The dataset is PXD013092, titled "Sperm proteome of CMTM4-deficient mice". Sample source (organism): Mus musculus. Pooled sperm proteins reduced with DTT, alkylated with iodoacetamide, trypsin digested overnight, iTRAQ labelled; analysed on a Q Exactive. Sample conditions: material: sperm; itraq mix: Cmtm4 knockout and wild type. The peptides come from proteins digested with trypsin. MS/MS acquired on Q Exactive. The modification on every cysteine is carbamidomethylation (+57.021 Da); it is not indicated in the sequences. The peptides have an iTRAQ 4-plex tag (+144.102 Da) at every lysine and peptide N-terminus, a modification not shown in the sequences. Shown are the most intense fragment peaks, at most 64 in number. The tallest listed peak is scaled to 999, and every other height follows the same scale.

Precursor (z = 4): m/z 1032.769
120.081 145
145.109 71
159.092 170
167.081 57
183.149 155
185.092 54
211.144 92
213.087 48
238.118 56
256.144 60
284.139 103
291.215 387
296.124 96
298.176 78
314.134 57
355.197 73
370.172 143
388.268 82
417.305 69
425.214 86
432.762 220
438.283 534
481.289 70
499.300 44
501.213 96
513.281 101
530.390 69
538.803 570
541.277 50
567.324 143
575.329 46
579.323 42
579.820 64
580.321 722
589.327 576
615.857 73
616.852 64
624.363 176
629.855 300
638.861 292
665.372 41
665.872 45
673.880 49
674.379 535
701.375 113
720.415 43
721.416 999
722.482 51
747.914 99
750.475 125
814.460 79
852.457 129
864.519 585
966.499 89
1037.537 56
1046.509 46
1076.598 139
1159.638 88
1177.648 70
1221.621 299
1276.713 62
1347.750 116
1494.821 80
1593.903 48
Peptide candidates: {"KIGYNPDTVAFVPISGWNGDNMLEPSANMPWFK": "very high, 99%"}
Calculated monoisotopic mass: 4127.0650 Da; Matched intensity: 89%; Neutral mass: 4127.047 Da; Order taken from the database: G3-Y4, V12-E24, P25-S26
Fragment matches: 721.416 y4; 580.321 b8-H2O^2; 864.519 b5; 589.327 b8^2; 538.803 b7^2; 674.379 b10^2; 438.283 y2; 291.215 y1; 629.855 b9-H2O^2; 1221.621 y9; 638.861 b9^2; 432.762 b5^2; 624.363 y3; 159.092 imm. W; 183.149 int PI-CO; 120.081 imm. F; 370.172 int PSAN; 1076.598 b7; 852.457 y5; 750.475 b4; 1347.750 b10; 284.139 int PW; 747.914 b11^2; 296.124 int PDT-H2O; 501.213 int PSANM; 211.144 int PI; 966.499 y6; 1159.638 b8-H2O; 1494.821 b11; 298.176 int PIS; 355.197 int PISG; 145.109 cleaved tag; 1177.648 b8; 481.289 b6^2; 530.390 b2; 417.305 b1; 1276.713 b9; 256.144 int PW-CO; 167.081 int PS-H2O; 314.134 int PDT; 1037.537 y7; 185.092 int PS; 722.482 a4; 541.277 int PISGW; 213.087 int PD; 665.872 b10-NH3^2; 665.372 b10-H2O^2